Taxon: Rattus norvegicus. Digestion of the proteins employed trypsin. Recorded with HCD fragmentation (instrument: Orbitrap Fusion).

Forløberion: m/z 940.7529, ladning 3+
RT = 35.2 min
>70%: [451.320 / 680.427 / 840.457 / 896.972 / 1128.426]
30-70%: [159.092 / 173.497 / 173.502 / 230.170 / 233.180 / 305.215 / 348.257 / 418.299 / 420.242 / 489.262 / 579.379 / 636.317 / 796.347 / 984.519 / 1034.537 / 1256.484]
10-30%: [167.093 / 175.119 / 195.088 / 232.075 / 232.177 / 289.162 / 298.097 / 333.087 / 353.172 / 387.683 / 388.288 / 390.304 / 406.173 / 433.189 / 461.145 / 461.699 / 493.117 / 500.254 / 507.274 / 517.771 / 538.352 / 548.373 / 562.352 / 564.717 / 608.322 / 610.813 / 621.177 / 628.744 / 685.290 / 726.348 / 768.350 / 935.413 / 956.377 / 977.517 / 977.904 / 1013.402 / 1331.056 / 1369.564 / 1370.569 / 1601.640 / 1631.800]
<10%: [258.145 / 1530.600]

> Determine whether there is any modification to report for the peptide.
Yes. To be listed: a TMTpro tag on the N-terminus, carbamidomethylation on C4, carbamidomethylation on C5, carbamidomethylation on C10, carbamidomethylation on C15 and a TMTpro tag on K18.

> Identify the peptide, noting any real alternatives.
1. (+304.21)-DSEC(+57.02)C(+57.02)GDQLC(+57.02)AWGHC(+57.02)TQK(+304.21) 99%

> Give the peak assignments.
* 451.320 = y1
* 1128.426 = b7
* 840.457 = y4
* 680.427 = y3
* 420.242 = b1
* 636.317 = b3
* 1034.537 = y6
* 796.347 = b4
* 305.215 = cleaved tag
* 159.092 = immonium W
* 579.379 = y2
* 1256.484 = b8
* 489.262 = y5^2+
* 195.088 = GH internal
* 977.517 = y5
* 956.377 = b5
* 333.087 = C(+57.02)GD internal
* 610.813 = y7^2+
* 507.274 = b2
* 298.097 = HC(+57.02) internal
* 493.117 = C(+57.02)C(+57.02)GD internal
* 1013.402 = b6
* 562.352 = y2-NH3
* 461.145 = C(+57.02)GDQ internal
* 726.348 = y9^2+
* 1370.569 = b9 13C
* 167.093 = GH-CO internal
* 768.350 = a4
* 517.771 = y6^2+
* 608.322 = a3
* 1369.564 = b9
* 232.075 = C(+57.02)A internal

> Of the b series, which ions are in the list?
b1, b2, b3, b4, b5, b6, b7, b8 and b9.

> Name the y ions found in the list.
y1, y2, y3, y4, y5, y6, y7 and y9.